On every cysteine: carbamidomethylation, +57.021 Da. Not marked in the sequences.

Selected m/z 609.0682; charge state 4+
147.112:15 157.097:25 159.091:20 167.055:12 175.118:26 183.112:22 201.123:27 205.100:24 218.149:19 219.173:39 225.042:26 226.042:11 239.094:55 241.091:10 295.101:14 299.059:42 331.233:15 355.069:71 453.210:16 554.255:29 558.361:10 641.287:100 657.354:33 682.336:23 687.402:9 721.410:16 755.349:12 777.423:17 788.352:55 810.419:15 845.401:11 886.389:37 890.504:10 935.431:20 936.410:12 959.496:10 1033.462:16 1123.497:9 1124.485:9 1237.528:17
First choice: EVDLKDYEDQQK(+14.02)QLEQVIAK
Confidence: very low, 30%
Also possible: something else - medium, 70%
Neutral mass: 2432.244 Da
Annotation:
147.112 → y1
201.123 → a2
218.149 → y2
331.233 → y3
558.361 → y5
682.336 → b6-H2O
687.402 → y6
721.410 → y12^2
845.401 → b7-H2O

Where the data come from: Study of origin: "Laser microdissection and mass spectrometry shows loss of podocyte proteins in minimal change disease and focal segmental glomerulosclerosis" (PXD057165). This sample is of Homo sapiens origin. Sample conditions: material: kidney glomeruli (laser-microdissected, FFPE biopsy); clinical group: membranous nephropathy. The proteins were cleaved with trypsin. Run on Q Exactive.